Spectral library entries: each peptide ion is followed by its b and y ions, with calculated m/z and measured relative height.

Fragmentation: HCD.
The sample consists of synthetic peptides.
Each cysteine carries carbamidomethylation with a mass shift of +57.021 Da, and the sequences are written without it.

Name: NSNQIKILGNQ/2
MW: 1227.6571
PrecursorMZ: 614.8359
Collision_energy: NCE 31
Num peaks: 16
147.076 100 y1
202.082 55 b2
261.119 40 y2
316.125 21 b3
318.141 40 y3
431.225 26 y4
444.184 43 b4
541.801 26 b10++
557.268 45 b5
672.404 50 y6
785.488 40 y7
798.447 43 b7
911.531 43 b8
913.547 29 y8
968.552 14 b9
1027.589 17 y9

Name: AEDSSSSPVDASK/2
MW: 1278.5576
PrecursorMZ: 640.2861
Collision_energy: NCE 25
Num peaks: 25
147.113 4 y1
201.087 77 b2
234.145 13 y2
305.182 12 y3
316.114 43 b3
403.146 23 b4
420.209 16 y4
439.217 1 y9++
482.733 1 y10++
490.178 11 b5
519.277 2 y5
540.246 9 y11++
577.210 7 b6
604.768 7 y12++
616.330 60 y6
664.242 7 b7
703.362 45 y7
790.394 67 y8
860.363 3 b9
877.426 54 y9
964.458 42 y10
975.390 3 b10
1046.427 4 b11
1079.485 100 y11
1133.459 1 b12

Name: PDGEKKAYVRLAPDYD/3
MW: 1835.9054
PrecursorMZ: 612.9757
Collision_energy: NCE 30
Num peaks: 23
134.045 34 y1
213.087 10 b2
270.108 2 b3
297.108 20 y2
328.174 2 b6++
363.693 2 b7++
399.151 7 b4
445.224 1 b8++
509.188 7 y4
527.246 4 b5
572.809 3 b10++
629.351 4 b11++
655.341 2 b6
664.870 39 b12++
713.396 3 b13++
719.888 1 y12++
726.378 2 b7
770.910 100 b14++
812.920 3 y14++
849.410 1 y7
852.441 17 b15++
870.434 3 y15++
1182.579 1 y10

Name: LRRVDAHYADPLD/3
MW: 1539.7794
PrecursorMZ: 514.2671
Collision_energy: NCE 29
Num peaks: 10
134.045 4 y1
247.129 1 y2
344.182 5 y3
424.746 3 b7++
506.278 2 b8++
541.796 5 b9++
599.310 100 b10++
640.389 1 b5
647.836 29 b11++
704.378 4 b12++

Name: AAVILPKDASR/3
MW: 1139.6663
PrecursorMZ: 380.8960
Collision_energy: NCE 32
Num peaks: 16
143.081 14 b2
175.119 5 y1
242.150 3 b3
262.151 2 y2
288.659 5 y5++
333.188 22 y3
337.185 68 y6++
393.727 17 y7++
448.215 27 y4
450.269 4 y8++
499.803 2 y9++
535.322 1 y10++
576.310 20 y5
673.363 100 y6
786.447 20 y7
899.531 7 y8

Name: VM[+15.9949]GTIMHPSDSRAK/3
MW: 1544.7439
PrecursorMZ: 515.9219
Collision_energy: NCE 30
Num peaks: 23
147.113 4 y1
218.150 2 y2
247.111 14 b2
304.133 1 b3
380.701 34 y7++
393.685 3 b7++
449.230 13 y8++
461.283 21 y4
485.728 1 b9++
514.751 9 y9++
518.264 2 b5
543.241 2 b10++
571.293 9 y10++
576.310 4 y5
621.817 6 y11++
649.305 4 b6
650.327 100 y12++
663.342 8 y6
723.845 52 y13++
760.395 66 y7
786.364 2 b7
897.454 11 y8
1028.494 4 y9

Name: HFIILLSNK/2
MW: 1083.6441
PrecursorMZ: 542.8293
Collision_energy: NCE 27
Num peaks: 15
147.113 12 y1
261.156 15 y2
285.135 91 b2
348.188 21 y3
398.219 23 b3
461.272 14 y4
511.303 20 b4
574.356 15 y5
624.387 29 b5
687.440 30 y6
737.471 21 b6
800.524 100 y7
824.503 9 b7
938.546 1 b8
947.592 61 y8

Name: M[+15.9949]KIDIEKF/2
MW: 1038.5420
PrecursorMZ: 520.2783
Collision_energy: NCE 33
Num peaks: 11
166.086 100 y1
276.138 47 b2
294.181 93 y2
389.222 42 b3
423.224 24 y3
504.249 46 b4
536.308 20 y4
617.333 42 b5
651.335 48 y5
746.375 76 b6
764.419 49 y6

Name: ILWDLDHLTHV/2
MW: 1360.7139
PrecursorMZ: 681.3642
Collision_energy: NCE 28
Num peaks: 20
227.175 39 b2
255.145 17 y2
356.193 8 y3
413.255 4 b3
417.727 4 y7++
469.277 6 y4
475.241 6 y8++
528.282 10 b4
568.280 100 y9++
606.336 13 y5
622.825 15 b10++
624.822 38 y10++
721.363 14 y6
834.447 20 y7
893.452 6 b7
949.474 44 y8
1006.536 6 b8
1107.583 15 b9
1135.553 89 y9
1248.637 8 y10

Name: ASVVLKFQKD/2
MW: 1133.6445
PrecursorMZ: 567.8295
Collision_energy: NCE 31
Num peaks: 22
134.045 1 y1
159.076 31 b2
258.145 58 b3
262.140 47 y2
333.184 3 y5++
357.213 38 b4
389.727 9 y6++
390.198 10 y3
439.261 31 y7++
470.297 9 b5
488.795 44 y8++
501.311 3 b9++
532.311 51 y9++
537.267 36 y4
598.392 3 b6
665.362 59 y5
745.461 15 b7
778.446 100 y6
873.519 13 b8
877.514 79 y7
976.583 15 y8
1063.615 5 y9